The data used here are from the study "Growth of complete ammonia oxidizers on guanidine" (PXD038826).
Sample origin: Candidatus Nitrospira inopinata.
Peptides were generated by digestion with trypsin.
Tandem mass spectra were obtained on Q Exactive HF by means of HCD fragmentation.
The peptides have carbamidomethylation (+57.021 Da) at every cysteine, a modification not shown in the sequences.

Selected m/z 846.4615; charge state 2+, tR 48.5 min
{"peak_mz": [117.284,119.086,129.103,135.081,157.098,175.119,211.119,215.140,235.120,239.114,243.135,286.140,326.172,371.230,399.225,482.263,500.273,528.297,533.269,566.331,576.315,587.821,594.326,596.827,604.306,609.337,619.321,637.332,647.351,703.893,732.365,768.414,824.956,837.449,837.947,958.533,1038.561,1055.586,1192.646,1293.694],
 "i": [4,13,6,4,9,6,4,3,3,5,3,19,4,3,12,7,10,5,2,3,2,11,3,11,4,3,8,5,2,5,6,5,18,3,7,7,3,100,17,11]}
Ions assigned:
  129.103 a1
  157.098 b1
  175.119 y1
  211.119 int(TH-CO)
  215.140 int(LT)
  235.120 int(HP)
  239.114 int(TH)
  243.135 int(EL)
  286.140 b2
  371.230 a3
  399.225 b3
  482.263 b4-H2O
  500.273 b4
  528.297 y10^2
  533.269 y5
  587.821 y11-H2O^2
  596.827 y11^2
  604.306 y6
  609.337 a5
  619.321 b5-H2O
  637.332 b5
  647.351 y12^2
  703.893 y13^2
  732.365 y7
  768.414 y14^2
  837.449 p-H2O^2
  837.947 p-NH3^2
  958.533 y9
  1038.561 y10-NH3
  1055.586 y10
  1192.646 y11
  1293.694 y12
First choice: [Carbamyl]-IELTHPLLQATGAER, probable
Formula: C73H122N22O24 | Theoretical neutral mass: 1690.9002 Da | Error: +4.9 ppm | Cleavages seen: 10 of 14 | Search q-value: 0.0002 | Species: Candidatus Nitrospira